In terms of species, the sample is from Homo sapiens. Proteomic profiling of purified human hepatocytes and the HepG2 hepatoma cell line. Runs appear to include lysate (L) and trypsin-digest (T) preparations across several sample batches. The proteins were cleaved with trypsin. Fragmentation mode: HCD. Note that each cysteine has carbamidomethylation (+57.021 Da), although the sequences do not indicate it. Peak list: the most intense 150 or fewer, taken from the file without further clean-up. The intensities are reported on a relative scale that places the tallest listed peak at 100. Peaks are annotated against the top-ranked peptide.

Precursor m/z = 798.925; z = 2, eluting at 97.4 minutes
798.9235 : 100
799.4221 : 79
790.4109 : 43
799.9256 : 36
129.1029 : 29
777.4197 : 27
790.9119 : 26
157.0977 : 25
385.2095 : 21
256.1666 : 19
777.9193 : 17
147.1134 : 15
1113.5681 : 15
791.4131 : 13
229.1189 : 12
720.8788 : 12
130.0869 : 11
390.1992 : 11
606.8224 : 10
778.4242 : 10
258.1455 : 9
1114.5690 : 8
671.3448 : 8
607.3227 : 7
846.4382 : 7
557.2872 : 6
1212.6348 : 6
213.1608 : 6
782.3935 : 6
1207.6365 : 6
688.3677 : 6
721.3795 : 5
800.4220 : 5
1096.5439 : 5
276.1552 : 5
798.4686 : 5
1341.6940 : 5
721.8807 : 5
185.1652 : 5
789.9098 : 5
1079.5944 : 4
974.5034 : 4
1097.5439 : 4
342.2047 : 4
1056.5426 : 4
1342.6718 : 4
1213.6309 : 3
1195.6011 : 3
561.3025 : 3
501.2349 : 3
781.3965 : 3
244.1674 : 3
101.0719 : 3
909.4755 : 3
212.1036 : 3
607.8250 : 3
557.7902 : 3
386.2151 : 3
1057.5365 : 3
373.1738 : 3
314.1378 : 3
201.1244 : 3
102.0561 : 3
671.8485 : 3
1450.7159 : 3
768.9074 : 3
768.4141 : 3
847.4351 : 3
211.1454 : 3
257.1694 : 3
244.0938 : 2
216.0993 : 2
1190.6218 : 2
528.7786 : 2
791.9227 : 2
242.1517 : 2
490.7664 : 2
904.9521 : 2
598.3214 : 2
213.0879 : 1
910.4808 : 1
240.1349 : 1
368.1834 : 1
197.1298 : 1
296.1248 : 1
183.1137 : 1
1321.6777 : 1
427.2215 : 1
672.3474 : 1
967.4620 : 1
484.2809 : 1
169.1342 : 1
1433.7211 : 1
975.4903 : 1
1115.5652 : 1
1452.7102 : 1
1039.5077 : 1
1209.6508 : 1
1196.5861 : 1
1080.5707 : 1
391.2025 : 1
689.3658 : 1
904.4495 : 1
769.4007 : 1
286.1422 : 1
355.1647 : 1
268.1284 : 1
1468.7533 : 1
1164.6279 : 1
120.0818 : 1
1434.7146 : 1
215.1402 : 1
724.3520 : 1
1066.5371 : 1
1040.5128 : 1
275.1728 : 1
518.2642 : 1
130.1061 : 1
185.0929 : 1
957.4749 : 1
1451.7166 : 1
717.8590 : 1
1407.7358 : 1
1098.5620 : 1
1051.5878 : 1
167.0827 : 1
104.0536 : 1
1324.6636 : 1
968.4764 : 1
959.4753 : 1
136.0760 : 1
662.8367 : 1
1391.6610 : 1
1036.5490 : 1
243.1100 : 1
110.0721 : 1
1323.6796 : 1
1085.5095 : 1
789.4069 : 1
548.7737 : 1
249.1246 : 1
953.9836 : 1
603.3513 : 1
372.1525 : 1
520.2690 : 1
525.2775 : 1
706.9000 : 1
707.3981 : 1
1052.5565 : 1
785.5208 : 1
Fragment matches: 147.1134 y1 +K | 276.1552 y2 +E | 390.1992 y3 +N | 518.2642 y4 +Q | 688.3677 y6 +GL | 959.4753 y8 +RD | 1056.5426 y9 +P | 528.7786 y9++ | 1113.5681 y10 +G | 557.2872 y10++ | 1212.6348 y11 +V | 606.8224 y11++ | 1341.6940 y12 +E | 671.3448 y12++ | 720.8788 y13++ +V | 157.0977 b1 +(carb)-I | 256.1666 b2 +V | 385.2095 b3 +E | 484.2809 b4 +V | 909.4755 b8 | 1079.5944 b10 +GL | 1207.6365 b11 +Q | 1321.6777 b12 +N | 1450.7159 b13 +E | 130.0869 y1-NH3 | 258.1455 y2-H2O | 373.1738 y3-NH3 | 501.2349 y4-NH3 | 1039.5077 y9-NH3 | 520.2690 y9-NH3++ | 1096.5439 y10-NH3 | 548.7737 y10-NH3++ | 1195.6011 y11-NH3 | 1323.6796 y12-H2O | 1324.6636 y12-NH3 | 662.8367 y12-NH3++ | 777.4197 b7-NH3 | 1190.6218 b11-NH3 | 1433.7211 b13-NH3 | 129.1029 a1 | 1051.5878 a10 | 789.9098 precursor-H2O++ | 790.4109 precursor-NH3++ | 798.9235 precursor++ | 201.1244 internal VE-CO | 216.0993 internal NE-CO | 229.1189 internal VE | 242.1517 internal LQ | 243.1100 internal QN | 244.0938 internal NE | 268.1284 internal EVG-H2O | 286.1422 internal EVG | 372.1525 internal QNE | 101.0719 immonium Q | 102.0561 immonium E | 130.1061 a1 13C | 257.1694 b2 13C | 386.2151 b3 13C | 391.2025 y3 13C | 557.7902 y10++ 13C | 607.3227 y11++ 13C | 607.8250 y11++ 13C2 | 671.8485 y12++ 13C | 672.3474 y12++ 13C2 | 689.3658 y6 13C | 721.3795 y13++ 13C | 721.8807 y13++ 13C2 | 778.4242 b7-NH3 13C | 790.9119 precursor-NH3++ 13C | 791.4131 precursor-NH3++ 13C2 | 799.4221 precursor++ 13C | 799.9256 precursor++ 13C2 | 800.4220 precursor++ 13C3 | 910.4808 b8 13C | 1040.5128 y9-NH3 13C | 1057.5365 y9 13C | 1097.5439 y10-NH3 13C | 1114.5690 y10 13C | 1115.5652 y10 13C2 | 1213.6309 y11 13C | 1434.7146 b13-NH3 13C | 1451.7166 b13 13C | 1452.7102 b13 13C2
Candidate sequences:
* (carb)-IVEVGPRDGLQNEK | near certain
Modified residues: carbamylation on the N-terminus | Monoisotopic mass: 1595.8267 Da | Share of listed intensity explained: 83%